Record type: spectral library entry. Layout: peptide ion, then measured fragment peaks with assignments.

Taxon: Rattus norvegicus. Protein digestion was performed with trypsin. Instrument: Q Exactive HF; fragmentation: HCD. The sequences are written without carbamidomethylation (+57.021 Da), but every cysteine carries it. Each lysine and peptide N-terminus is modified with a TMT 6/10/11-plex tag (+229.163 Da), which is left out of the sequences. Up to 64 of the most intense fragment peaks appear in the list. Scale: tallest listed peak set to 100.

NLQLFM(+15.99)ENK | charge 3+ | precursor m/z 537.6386
[100.112,5.3]
[101.071,4.8] = immonium Q
[110.072,13.6]
[120.081,55.0] = immonium F
[136.076,7.3]
[175.119,5.7]
[175.157,4.2]
[176.160,7.4]
[188.160,4.3]
[214.086,7.5]
[230.171,100.0] = cleaved tag
[241.632,6.6]
[248.181,15.8]
[270.143,5.0]
[293.182,6.2]
[301.208,4.1]
[304.310,7.0]
[315.259,23.9]
[343.255,41.1]
[344.211,6.0] = b1
[345.199,7.2]
[376.276,63.7] = y1
[405.889,5.0]
[416.140,5.2]
[433.294,8.5]
[434.589,4.5]
[445.262,5.9]
[457.298,8.5] = b2
[463.308,5.7]
[471.314,33.0]
[474.325,9.6]
[489.362,23.9]
[490.309,17.4]
[491.321,5.3]
[516.331,4.5]
[528.369,6.3]
[539.276,4.6]
[544.328,11.2]
[546.384,8.2]
[556.398,6.3]
[576.393,5.2]
[584.400,22.4]
[585.353,45.7] = b3
[601.350,4.9] = y3-18
[602.344,4.5] = y3-17
[602.444,17.9]
[606.390,4.9]
[619.361,23.0] = y3
[697.489,15.9]
[698.440,37.5] = b4
[702.401,14.8] = y4-64
[713.482,8.7]
[715.508,4.1]
[730.505,29.7]
[766.393,8.6] = y4
[768.472,8.7]
[804.450,4.2]
[843.594,13.9]
[844.602,14.3]
[845.511,9.7] = b5
[914.626,25.0]
[915.627,61.8]
[916.627,67.9]
[918.632,45.7]
Match probability: 99%